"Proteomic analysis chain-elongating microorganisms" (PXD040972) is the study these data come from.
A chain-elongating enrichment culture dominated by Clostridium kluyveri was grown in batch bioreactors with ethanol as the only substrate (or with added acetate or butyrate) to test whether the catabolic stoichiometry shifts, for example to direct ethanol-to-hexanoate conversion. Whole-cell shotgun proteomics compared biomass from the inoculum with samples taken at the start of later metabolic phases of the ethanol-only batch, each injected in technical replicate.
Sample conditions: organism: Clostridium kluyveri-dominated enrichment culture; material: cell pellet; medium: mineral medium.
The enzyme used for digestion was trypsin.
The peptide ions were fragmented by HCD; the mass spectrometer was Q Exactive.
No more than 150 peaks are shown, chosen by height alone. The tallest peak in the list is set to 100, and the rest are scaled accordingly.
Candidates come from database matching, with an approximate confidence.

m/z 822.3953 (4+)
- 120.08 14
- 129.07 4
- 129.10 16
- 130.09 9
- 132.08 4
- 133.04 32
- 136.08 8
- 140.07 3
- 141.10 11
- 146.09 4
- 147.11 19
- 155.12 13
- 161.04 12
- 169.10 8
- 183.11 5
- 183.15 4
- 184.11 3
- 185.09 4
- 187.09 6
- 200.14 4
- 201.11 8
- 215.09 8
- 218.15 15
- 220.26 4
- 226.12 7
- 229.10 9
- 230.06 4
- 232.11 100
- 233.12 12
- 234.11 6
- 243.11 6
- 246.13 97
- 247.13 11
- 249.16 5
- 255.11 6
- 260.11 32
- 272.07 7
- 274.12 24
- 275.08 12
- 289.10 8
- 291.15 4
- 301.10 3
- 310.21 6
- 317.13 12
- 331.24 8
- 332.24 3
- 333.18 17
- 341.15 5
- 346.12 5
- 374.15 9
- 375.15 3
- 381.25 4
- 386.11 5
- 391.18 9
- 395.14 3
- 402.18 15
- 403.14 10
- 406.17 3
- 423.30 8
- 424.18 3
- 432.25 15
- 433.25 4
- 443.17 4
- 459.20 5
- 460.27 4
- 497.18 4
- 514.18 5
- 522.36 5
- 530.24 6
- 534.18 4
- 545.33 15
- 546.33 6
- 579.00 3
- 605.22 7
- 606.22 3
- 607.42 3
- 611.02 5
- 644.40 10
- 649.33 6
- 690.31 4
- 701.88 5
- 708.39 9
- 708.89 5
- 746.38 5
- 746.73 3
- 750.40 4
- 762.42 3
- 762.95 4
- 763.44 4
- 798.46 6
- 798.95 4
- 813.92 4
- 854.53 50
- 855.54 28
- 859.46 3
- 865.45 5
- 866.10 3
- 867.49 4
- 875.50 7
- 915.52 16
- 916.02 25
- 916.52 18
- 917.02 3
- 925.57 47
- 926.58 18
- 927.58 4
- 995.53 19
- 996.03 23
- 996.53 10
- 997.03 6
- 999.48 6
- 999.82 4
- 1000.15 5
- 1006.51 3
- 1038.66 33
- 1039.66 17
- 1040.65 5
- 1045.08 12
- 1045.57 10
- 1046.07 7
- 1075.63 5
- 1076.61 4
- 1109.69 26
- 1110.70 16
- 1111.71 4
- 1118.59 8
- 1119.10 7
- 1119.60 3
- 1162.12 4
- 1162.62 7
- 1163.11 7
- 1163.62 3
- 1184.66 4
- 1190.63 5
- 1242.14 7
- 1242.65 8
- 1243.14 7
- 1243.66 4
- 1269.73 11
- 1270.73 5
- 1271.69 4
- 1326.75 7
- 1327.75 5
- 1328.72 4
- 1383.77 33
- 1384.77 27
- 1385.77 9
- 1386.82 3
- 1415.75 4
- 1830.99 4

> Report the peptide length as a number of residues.
Residue count: 28.

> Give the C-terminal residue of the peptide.
Lysine, i.e. K.

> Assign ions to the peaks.
120.08,imm F
129.10,y1-H2O
130.09,y1-NH3
133.04,a1
147.11,y1
200.14,y2-H2O
218.15,y2
246.13,a2
247.13,a2 13C
274.12,b2
310.21,int. PVL
331.24,y3
332.24,y3 13C
395.14,int. C(cam)SF
402.18,b3
403.14,int. QC(cam)N
460.27,y4
762.95,y14 2+
798.46,y15 2+
915.52,y17 2+
916.02,y17 2+ 13C
916.52,y17 2+ 13C2
917.02,y17 2+ 13C3
995.53,y18 2+
996.03,y18 2+ 13C
996.53,y18 2+ 13C2
997.03,y18 2+ 13C3
1045.08,y19 2+
1045.57,y19 2+ 13C
1046.07,y19 2+ 13C2
1118.59,y20 2+
1119.10,y20 2+ 13C
1119.60,y20 2+ 13C2
1162.12,y21 2+
1162.62,y21 2+ 13C
1163.11,y21 2+ 13C2
1163.62,y21 2+ 13C3
1184.66,y11
1242.14,y22 2+
1242.65,y22 2+ 13C
1243.14,y22 2+ 13C2

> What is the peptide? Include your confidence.
C(cam)IQC(cam)NQC(cam)SFVC(cam)PHAAIRPVLTNAEELAK (0.99)

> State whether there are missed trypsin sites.
None present.